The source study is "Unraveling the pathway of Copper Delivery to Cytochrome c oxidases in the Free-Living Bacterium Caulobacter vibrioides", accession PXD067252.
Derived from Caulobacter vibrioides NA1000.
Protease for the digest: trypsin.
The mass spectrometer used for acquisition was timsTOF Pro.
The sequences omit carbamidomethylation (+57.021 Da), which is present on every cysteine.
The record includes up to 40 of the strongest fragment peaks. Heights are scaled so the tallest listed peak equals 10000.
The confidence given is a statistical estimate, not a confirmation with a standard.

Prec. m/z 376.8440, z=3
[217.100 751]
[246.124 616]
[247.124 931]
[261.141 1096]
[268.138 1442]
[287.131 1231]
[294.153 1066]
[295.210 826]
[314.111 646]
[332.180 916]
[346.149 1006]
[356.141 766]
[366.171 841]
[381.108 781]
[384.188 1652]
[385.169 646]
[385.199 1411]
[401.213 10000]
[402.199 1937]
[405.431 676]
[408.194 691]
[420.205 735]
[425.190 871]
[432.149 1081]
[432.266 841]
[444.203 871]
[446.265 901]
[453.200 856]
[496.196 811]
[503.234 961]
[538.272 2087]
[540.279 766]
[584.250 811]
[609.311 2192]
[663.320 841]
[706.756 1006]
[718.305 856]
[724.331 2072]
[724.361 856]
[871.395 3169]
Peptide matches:
- AWFDAHPER 99%
Chemical formula: C52H69N15O14
Mass error: -4.1 ppm
Protein match: Uncharacterized protein (CCNA_01135, A0A0H3C776)
Position in protein: 22-30
Taxon: Caulobacter vibrioides
Observed mass: 1127.510 Da
Order not fixed by the main ion series: A1-W2, P7-R9
Fragment annotation: y2-NH3 = 287.131, y3-NH3 = 384.188, y3 = 401.213, y4 = 538.272, y5 = 609.311, y6 = 724.331, y7 = 871.395